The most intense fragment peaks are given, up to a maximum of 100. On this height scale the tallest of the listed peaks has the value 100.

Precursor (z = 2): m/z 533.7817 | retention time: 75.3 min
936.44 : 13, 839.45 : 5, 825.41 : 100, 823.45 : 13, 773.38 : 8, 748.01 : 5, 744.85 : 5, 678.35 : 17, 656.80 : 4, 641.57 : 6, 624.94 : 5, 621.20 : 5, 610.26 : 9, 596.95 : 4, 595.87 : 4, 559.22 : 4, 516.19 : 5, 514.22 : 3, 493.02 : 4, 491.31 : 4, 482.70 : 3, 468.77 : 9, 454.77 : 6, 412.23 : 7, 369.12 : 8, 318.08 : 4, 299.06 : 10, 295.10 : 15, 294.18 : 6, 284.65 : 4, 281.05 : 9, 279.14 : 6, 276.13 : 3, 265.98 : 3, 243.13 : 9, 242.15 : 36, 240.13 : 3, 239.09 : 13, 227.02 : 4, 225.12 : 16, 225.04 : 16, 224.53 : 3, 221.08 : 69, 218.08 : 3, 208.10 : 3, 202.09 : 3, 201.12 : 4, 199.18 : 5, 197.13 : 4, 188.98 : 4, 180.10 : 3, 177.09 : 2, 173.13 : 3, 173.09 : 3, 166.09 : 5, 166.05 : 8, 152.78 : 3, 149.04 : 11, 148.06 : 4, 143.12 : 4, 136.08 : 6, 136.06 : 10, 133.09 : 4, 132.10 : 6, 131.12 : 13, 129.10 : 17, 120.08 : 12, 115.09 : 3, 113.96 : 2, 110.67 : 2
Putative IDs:
- LQFGPTEKF	fairly high, 95%
Formula: C51H75N11O14
Mass error: -0.6 ppm
Share of listed intensity explained: 34%
Measured neutral mass: 1065.549 Da
Residues whose order the peaks leave open: L1-Q2, G4-E7
Assigned peaks: imm(F) (120.08) | y1 (166.09) | b2-NH3 (225.12) | b2 (242.15) | y2 (294.18) | y6 (678.35) | b7 (773.38) | y7 (825.41) | y8-NH3 (936.44)

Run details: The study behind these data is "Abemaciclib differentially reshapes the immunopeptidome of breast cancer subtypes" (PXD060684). Organism(s): Homo sapiens. Conditions of this sample: strain: CAMA-1; material: cell line; health: breast adenocarcinoma (HR+); treatment: abemaciclib. Prep note: protease digestion skipped. Data acquired on LTQ FT.